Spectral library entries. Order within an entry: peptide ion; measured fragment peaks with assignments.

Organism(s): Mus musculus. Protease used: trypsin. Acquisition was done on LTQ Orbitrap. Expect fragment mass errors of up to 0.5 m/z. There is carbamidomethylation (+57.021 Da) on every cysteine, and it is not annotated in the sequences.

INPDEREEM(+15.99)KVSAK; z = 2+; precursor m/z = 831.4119
mz: 305.3, relInt: 3, label: y3
mz: 516.1, relInt: 2
mz: 580.1, relInt: 7
mz: 603.1, relInt: 9, label: y10-18^2+
mz: 603.9, relInt: 2
mz: 612.1, relInt: 14, label: y10^2+
mz: 613.2, relInt: 5
mz: 630.2, relInt: 2
mz: 636.0, relInt: 3
mz: 644.7, relInt: 6
mz: 645.5, relInt: 5
mz: 647.1, relInt: 2
mz: 654.0, relInt: 2
mz: 670.5, relInt: 6
mz: 671.6, relInt: 2
mz: 674.2, relInt: 4
mz: 676.8, relInt: 3
mz: 677.6, relInt: 2
mz: 679.6, relInt: 8, label: y6
mz: 686.1, relInt: 4
mz: 686.7, relInt: 3
mz: 691.1, relInt: 2
mz: 701.7, relInt: 2
mz: 709.1, relInt: 4
mz: 717.9, relInt: 10, label: y12^2+
mz: 718.7, relInt: 5
mz: 722.9, relInt: 4
mz: 726.6, relInt: 3
mz: 735.7, relInt: 6
mz: 736.3, relInt: 2
mz: 758.7, relInt: 9, label: b13^2+
mz: 767.2, relInt: 5
mz: 767.8, relInt: 24
mz: 778.5, relInt: 2
mz: 781.1, relInt: 2
mz: 786.5, relInt: 2
mz: 787.6, relInt: 3
mz: 790.3, relInt: 13, label: y7-18
mz: 791.3, relInt: 16
mz: 799.4, relInt: 100
mz: 800.3, relInt: 74
mz: 807.9, relInt: 2
mz: 812.6, relInt: 7
mz: 813.7, relInt: 15
mz: 814.7, relInt: 9
mz: 819.7, relInt: 5
mz: 821.6, relInt: 4
mz: 822.6, relInt: 59, label: precursor-18^2+
mz: 823.7, relInt: 15
mz: 983.5, relInt: 7, label: b8
mz: 984.6, relInt: 2, label: b8 isotope
mz: 1094.4, relInt: 2
mz: 1130.5, relInt: 4, label: b9
mz: 1222.5, relInt: 3, label: y10
mz: 1223.4, relInt: 2, label: y10 isotope
mz: 1258.3, relInt: 3
mz: 1259.4, relInt: 4
mz: 1275.8, relInt: 3
mz: 1288.6, relInt: 2
mz: 1289.6, relInt: 2
mz: 1293.7, relInt: 2
mz: 1340.7, relInt: 2, label: b11-17
mz: 1357.5, relInt: 6
mz: 1358.7, relInt: 5
Match probability: 99%

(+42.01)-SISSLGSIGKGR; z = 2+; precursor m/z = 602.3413
mz: 197.2, relInt: 2
mz: 204.1, relInt: 1
mz: 242.1, relInt: 19
mz: 243.2, relInt: 1
mz: 270.1, relInt: 19
mz: 389.3, relInt: 3, label: a4
mz: 417.2, relInt: 17, label: b4 or y4
mz: 418.2, relInt: 2
mz: 467.7, relInt: 2
mz: 502.0, relInt: 2
mz: 504.2, relInt: 10
mz: 505.4, relInt: 1
mz: 529.7, relInt: 4
mz: 530.4, relInt: 17, label: y5 or b5
mz: 531.4, relInt: 2
mz: 558.3, relInt: 1
mz: 565.2, relInt: 1
mz: 566.2, relInt: 2
mz: 567.3, relInt: 1
mz: 570.3, relInt: 2
mz: 571.7, relInt: 2
mz: 576.4, relInt: 1
mz: 577.6, relInt: 1
mz: 578.7, relInt: 1
mz: 579.7, relInt: 3
mz: 580.5, relInt: 2
mz: 583.5, relInt: 3
mz: 584.5, relInt: 4
mz: 585.5, relInt: 4
mz: 587.2, relInt: 4, label: b6
mz: 588.3, relInt: 2, label: b6 isotope
mz: 589.5, relInt: 2
mz: 590.6, relInt: 2
mz: 591.6, relInt: 2
mz: 592.6, relInt: 6
mz: 593.4, relInt: 3
mz: 594.1, relInt: 4
mz: 595.1, relInt: 1
mz: 617.4, relInt: 6, label: y6
mz: 657.1, relInt: 1
mz: 672.4, relInt: 1
mz: 674.4, relInt: 51, label: y7
mz: 675.3, relInt: 6, label: y7 isotope
mz: 683.5, relInt: 4
mz: 699.7, relInt: 1
mz: 700.4, relInt: 4
mz: 769.4, relInt: 1
mz: 787.4, relInt: 19, label: b8 or y8
mz: 788.5, relInt: 3
mz: 815.5, relInt: 2
mz: 917.4, relInt: 2
mz: 929.2, relInt: 2
mz: 934.4, relInt: 100
mz: 935.6, relInt: 23
mz: 1000.4, relInt: 5
mz: 1001.5, relInt: 2
mz: 1033.6, relInt: 1
mz: 1057.4, relInt: 3
Match probability: 90%